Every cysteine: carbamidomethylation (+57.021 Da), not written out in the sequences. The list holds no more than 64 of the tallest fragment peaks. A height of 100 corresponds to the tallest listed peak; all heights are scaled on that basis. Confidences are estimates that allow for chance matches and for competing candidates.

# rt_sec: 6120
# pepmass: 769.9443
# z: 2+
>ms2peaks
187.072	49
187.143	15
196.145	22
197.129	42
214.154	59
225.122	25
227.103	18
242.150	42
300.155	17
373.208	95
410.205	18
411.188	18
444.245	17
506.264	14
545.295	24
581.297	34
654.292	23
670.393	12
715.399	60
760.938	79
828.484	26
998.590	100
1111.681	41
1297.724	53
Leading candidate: QLGELGLLGITAPEK [0.99]
PTMs: none; Mass error: +1.6 ppm; Backbone bonds with an ion: 8 of 14; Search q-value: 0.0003; Protein: Isovaleryl-CoA dehydrogenase, mitochondrial (RvY_04869-1, A0A1D1UZQ1); Residues: 83-97; Species: Ramazzottius varieornatus
Peaks accounted for: 998.590 (y10), 373.208 (y3), 760.938 (precursor-H2O 2+), 715.399 (y7), 214.154 (a2), 187.072 (GE internal), 242.150 (b2), 1111.681 (y11), 581.297 (b6-NH3), 828.484 (y8), 225.122 (b2-NH3), 545.295 (y5), 227.103 (PE internal), 410.205 (b4-H2O), 411.188 (b4-NH3), 300.155 (LGE internal), 444.245 (y4)

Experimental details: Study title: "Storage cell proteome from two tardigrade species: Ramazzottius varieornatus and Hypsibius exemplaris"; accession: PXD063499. Species listed for the study: Ramazzottius varieornatus and Hypsibius exemplaris. Two tardigrade species with different desiccation tolerance were compared by proteomics of their isolated storage cells, aiming to identify protein differences that could explain the tolerance disparity. Storage cells were isolated from starved adult animals of each species. Protease used: trypsin. Spectra were recorded on Orbitrap Exploris 480 using HCD fragmentation.